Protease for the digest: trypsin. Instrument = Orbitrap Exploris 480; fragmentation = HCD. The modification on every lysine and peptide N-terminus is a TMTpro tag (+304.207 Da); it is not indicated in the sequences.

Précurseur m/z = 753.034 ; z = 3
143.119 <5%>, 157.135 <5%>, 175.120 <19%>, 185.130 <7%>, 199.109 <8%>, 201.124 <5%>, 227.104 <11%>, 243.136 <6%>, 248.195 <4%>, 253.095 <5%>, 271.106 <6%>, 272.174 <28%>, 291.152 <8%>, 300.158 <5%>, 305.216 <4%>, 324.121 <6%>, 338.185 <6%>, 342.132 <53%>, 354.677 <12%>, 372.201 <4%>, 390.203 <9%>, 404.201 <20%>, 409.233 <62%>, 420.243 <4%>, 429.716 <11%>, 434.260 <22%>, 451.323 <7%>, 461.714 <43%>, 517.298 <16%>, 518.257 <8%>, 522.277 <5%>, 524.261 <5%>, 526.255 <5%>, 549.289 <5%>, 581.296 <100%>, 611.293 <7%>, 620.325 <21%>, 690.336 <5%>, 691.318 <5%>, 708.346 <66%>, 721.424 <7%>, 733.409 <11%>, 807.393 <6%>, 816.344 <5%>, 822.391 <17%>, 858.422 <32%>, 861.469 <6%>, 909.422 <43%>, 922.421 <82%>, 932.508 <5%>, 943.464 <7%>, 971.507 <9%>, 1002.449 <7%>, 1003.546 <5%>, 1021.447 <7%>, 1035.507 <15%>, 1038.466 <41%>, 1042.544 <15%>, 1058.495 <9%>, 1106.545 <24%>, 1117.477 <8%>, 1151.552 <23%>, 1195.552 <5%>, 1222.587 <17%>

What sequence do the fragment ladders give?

The neutral mass of the precursor (m/z 753.034, 3+) is 2256.080 Da.

Take water plus a proton (19.018) as the start and read the y series from the C-terminus:
y1 175.120: +156.102 = R
y2 272.174: +97.054 = P
y3 409.233: +137.059 = H
y4 524.261: +115.028 = D
y5 611.293: +87.032 = S
y6 708.346: +97.053 = P
y7 822.391: +114.045 = N
y8 909.422: +87.031 = S
y9 1038.466: +129.044 = E
y10 1151.552: +113.086 = L/I
y11 1222.587: +71.035 = A
Step from the final y ion to the whole peptide (MH+): 1034.50 = a gap that this step does not resolve

b ladder as read from the N-terminus, with a proton (1.007) as the base:
b1 434.260: +433.253 = E with the terminal +304.21
b2 581.296: +147.036 = M(+15.99)
b4 807.393: +226.097 = a gap, perhaps E + P
b5 922.421: +115.028 = D
b6 1035.507: +113.086 = L/I
b7 1106.545: +71.038 = A

Partial sequence: EM(+15.99)<gap 226.097>DLALESNPSDHPR. Leu and Ile weigh the same, so both are written L.

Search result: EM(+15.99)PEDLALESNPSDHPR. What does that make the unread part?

PE accounts for the 226.097 gap (calc. 226.095).
Peptide mass: 2256.065 Da (calculated).

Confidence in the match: 0.99
Peak annotations:
ion	m/z
y1	175.120
y2	272.174
y3	409.233
y4	524.261
y5	611.293
y6	708.346
y6²⁺	354.677
y7	822.391
y8	909.422
y9	1038.466
y10	1151.552
y11	1222.587
b1	434.260
b2	581.296
b4	807.393
b5	922.421
b6	1035.507
b7	1106.545
y6-H2O	690.336
y6-NH3	691.318
y9-NH3	1021.447
b2-CH4SO	517.298
b5-CH4SO	858.422
b6-CH4SO	971.507
b7-CH4SO	1042.544
int(LA-CO)	157.135
int(LA)	185.130
int(PE-CO)	199.109
int(PE)	227.104
int(LE)	243.136
int(DH)	253.095
int(DLA)	300.158
int(PED-H2O)	324.121
int(PED)	342.132
int(PEDLA)	526.255
tag ion	305.216